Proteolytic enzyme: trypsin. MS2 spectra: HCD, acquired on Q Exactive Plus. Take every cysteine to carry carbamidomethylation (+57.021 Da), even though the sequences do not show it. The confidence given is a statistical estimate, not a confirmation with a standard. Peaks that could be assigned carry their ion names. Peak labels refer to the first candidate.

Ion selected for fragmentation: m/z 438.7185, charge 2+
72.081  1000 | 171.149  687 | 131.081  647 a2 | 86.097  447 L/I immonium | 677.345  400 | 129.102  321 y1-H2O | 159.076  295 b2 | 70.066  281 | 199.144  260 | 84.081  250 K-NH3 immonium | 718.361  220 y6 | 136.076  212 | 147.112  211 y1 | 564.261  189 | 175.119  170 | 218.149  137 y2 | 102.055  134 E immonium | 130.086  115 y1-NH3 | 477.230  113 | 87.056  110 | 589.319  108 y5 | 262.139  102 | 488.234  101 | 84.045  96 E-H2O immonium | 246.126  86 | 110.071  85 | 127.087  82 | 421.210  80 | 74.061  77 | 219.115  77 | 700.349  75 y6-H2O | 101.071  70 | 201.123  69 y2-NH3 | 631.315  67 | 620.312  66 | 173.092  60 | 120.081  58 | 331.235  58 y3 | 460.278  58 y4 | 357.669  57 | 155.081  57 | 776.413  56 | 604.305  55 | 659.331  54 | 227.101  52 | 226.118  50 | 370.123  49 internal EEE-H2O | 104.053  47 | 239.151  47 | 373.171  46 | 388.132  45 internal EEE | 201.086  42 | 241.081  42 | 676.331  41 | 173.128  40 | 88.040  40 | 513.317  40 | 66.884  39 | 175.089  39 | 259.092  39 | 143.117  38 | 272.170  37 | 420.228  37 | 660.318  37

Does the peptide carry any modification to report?
The answer is no.

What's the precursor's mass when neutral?
Subtract 1.00728 from the m/z and multiply the result by 2: 875.422 Da.

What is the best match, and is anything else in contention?
1) SAEEELAK, high
Likely co-fragmented peptide: VVLSSQDK [z=2] - 199.144 (b2); 262.139 (y2); 477.230 (y4); 564.261 (y5); 677.345 (y6); 776.413 (y7)